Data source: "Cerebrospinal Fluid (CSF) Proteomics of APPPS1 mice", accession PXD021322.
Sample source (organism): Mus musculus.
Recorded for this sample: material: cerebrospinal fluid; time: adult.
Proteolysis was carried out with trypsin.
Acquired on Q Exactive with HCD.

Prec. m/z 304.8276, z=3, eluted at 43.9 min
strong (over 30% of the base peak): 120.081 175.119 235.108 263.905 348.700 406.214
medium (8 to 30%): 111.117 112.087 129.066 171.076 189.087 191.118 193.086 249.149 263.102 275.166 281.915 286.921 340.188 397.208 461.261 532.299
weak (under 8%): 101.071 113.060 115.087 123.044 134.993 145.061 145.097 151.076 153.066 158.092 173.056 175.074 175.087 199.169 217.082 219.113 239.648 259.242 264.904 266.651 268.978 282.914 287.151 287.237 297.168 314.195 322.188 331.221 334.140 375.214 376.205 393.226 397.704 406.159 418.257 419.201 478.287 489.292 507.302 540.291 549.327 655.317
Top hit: TDFAFRR
Est. probability: 99%
Modified residues: none | Formula: C41H61N13O11 | Monoisotopic mass: 911.4613 Da | Precursor error: -0.4 ppm | Matched intensity: 64% | Bond coverage: 6 of 6 | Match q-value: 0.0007 | Measured neutral mass: 911.461 Da | Stretches of unproven order: none
Peak labels: 175.119 y1; 331.221 y2; 478.287 y3; 239.648 y3(2+); 549.327 y4; 275.166 y4(2+); 348.700 y5(2+); 406.214 y6(2+); 217.082 b2; 158.092 y1-17; 314.195 y2-17; 461.261 y3-17; 532.299 y4-17; 266.651 y4-17(2+); 340.188 y5-17(2+); 397.208 y6-18(2+); 397.704 y6-17(2+); 189.087 a2; 191.118 FA-28 internal; 219.113 FA internal; 235.108 DF-28 internal; 263.102 DF internal; 334.140 DFA internal; 375.214 AFR internal; 112.087 imm(R-17); 120.081 imm(F)